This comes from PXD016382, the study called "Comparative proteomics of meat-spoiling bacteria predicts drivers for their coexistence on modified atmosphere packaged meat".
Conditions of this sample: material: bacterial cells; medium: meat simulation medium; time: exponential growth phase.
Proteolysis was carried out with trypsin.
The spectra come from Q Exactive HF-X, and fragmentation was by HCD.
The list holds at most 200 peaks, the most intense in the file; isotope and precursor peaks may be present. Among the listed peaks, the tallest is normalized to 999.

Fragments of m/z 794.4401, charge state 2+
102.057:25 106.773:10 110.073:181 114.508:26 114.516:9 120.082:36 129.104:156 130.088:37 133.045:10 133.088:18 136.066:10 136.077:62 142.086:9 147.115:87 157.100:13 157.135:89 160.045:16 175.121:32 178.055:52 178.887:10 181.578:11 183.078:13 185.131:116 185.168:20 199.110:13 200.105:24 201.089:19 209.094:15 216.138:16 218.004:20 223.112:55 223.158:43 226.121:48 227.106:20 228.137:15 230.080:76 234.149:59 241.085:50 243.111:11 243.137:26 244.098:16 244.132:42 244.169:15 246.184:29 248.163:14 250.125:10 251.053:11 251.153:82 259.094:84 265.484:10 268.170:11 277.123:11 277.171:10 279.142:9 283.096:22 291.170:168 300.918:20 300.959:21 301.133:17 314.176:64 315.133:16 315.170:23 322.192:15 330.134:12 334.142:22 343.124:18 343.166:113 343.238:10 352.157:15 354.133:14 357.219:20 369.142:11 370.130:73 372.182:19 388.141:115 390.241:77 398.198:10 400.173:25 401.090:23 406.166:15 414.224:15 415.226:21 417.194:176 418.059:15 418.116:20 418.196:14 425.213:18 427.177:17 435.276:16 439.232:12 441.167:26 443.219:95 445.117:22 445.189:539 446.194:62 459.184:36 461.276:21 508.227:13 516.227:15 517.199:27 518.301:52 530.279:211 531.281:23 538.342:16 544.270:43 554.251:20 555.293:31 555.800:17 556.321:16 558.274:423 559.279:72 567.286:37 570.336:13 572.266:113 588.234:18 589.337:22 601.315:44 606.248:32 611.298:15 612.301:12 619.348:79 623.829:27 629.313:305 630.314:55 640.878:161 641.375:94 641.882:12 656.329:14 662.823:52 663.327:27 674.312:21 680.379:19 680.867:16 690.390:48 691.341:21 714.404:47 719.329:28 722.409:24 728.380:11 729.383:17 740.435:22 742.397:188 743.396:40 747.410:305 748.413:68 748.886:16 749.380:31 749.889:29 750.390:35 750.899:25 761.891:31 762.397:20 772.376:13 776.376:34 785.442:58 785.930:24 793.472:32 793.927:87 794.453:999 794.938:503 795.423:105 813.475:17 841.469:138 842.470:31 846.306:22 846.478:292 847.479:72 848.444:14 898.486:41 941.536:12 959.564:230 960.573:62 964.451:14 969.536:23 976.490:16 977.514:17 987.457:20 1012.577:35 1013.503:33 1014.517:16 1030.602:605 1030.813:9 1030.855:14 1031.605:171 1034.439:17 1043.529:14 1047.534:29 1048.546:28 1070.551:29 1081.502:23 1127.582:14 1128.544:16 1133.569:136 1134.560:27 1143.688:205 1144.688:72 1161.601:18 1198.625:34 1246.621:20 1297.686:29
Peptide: SGYHIAIVGATGAVGSK (99%)
Modified residues: none
Theoretical neutral mass: 1586.8417 Da
Mass error: +15.1 ppm
Explained intensity: 56%
Bond coverage: 15 of 16
Source protein: Aspartate-semialdehyde dehydrogenase (asd, A0AAW8R7L7)
Neutral mass: 1586.866 Da
Order not shown by the fragments: S1-G2
Fragment matches: 110.07 imm H, 129.10 y1-H2O, 130.09 y1-NH3, 136.08 imm Y, 147.12 y1, 157.10 internal-VG, 157.14 internal-IA-CO, 185.13 internal-IA, 216.14 y2-H2O, 223.16 internal-HI-CO, 226.12 internal-VGS-H2O, 228.14 internal-VGA, 234.15 y2, 244.13 internal-VGS, 251.15 internal-HI, 291.17 y3, 301.13 internal-YH, 315.17 internal-AVGS, 322.19 internal-HIA, 390.24 y4, 415.23 y10-NH3^2+, 417.19 a4, 418.20 a4 13C, 427.18 b4-H2O, 435.28 internal-HIAI, 445.19 b4, 446.19 b4 13C, 461.28 y5, 518.30 y6, 530.28 a5, 531.28 a5 13C, 555.29 b12-H2O^2+, 555.80 b12-H2O^2+ 13C, 558.27 b5, 559.28 b5 13C, 601.32 a6, 611.30 b6-H2O, 612.30 b6-H2O 13C, 619.35 y7, 629.31 b6, 630.31 b6 13C, 640.88 y14^2+, 641.38 y14^2+ 13C, 641.88 y14^2+ 13C2, 690.39 y8, 714.40 a7, 722.41 y15^2+, 742.40 b7, 743.40 b7 13C, 747.41 y9, 748.41 y9 13C, 785.93 precursor-NH3^2+, 813.48 a8, 841.47 b8, 842.47 b8 13C, 846.48 y10, 847.48 y10 13C, 898.49 b9, 941.54 a10, 959.56 y11, 960.57 y11 13C, 969.54 b10, 1030.60 y12, 1031.61 y12 13C, 1143.69 y13, 1144.69 y13 13C